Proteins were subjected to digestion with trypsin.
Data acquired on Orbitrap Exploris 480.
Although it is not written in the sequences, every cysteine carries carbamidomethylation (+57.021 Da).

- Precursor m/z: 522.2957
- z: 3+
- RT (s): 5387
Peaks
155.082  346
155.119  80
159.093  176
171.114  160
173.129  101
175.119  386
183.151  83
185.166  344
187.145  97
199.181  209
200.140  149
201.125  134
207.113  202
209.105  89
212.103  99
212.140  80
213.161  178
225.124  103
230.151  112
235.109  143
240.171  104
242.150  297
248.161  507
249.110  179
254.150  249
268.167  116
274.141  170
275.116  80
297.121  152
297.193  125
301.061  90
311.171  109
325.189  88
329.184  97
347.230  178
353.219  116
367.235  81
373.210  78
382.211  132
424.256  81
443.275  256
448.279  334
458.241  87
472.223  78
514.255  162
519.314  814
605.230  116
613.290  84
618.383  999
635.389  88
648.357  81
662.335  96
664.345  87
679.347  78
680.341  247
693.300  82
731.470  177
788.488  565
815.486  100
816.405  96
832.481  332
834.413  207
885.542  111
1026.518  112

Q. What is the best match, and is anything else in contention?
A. IQSFFGPGIVATVTK
Posterior probability: 99%

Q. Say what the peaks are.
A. 248.161 y2, 347.230 y3, 448.279 y4, 519.314 y5, 618.383 y6, 731.470 y7, 788.488 y8, 885.542 y9, 443.275 y9²⁺, 242.150 b2, 329.184 b3, 680.341 b6, 834.413 b8, 230.151 y2-H2O, 225.124 b2-NH3, 311.171 b3-H2O, 458.241 b4-H2O, 662.335 b6-H2O, 816.405 b8-H2O, 155.082 int. GP, 171.114 int. GI, 173.129 int. TV-CO, 185.166 int. IV-CO, 201.125 int. TV, 207.113 int. SF-CO, 212.103 int. GPG, 213.161 int. IV, 235.109 int. SF, 268.167 int. PGI, 325.189 int. GPGI, 367.235 int. PGIV, 373.210 int. ATVT

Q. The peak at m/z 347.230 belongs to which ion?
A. The ion at m/z 347.230 is y3, corresponding to the last 3 residues (VTK), charge 1+.

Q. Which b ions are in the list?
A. b2, b3, b6 and b8.

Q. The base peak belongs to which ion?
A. The ion y6 gives the peak at m/z 618.383; it corresponds to the last 6 residues (VATVTK), charge 1+.